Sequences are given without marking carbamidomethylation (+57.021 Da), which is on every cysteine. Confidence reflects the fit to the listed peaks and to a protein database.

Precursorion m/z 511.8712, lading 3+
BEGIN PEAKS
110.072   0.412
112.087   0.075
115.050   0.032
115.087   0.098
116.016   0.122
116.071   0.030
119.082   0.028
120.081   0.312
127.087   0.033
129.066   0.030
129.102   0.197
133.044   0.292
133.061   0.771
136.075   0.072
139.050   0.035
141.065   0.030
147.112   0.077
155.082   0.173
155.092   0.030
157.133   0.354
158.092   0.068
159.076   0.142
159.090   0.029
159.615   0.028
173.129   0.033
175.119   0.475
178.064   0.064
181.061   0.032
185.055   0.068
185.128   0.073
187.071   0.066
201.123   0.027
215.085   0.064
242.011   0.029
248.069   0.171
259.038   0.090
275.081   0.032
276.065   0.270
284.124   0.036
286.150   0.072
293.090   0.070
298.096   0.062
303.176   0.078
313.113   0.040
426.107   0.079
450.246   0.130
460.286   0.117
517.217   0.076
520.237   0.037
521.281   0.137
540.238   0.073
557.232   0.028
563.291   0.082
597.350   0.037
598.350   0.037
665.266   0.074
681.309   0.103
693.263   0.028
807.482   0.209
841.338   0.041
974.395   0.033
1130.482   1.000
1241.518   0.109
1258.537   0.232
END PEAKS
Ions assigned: nothing assigned
Top hit: no confident match

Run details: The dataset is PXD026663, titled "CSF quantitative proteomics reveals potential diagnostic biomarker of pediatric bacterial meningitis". The sample was obtained from Homo sapiens. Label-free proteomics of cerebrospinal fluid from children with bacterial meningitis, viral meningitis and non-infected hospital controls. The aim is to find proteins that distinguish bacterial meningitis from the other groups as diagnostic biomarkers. CSF 50 ul, RapigestSF denaturation, DTT reduction, IAM alkylation, overnight trypsin digestion, desalting; nanoLC (EASY-nLC 1000) Q Exactive Plus, 120 min gradient, DDA HCD. Conditions of this sample: material: cerebrospinal fluid. Protein cleavage by trypsin. Fragment peaks have been charge-reduced to 1+ wherever their charge could be determined.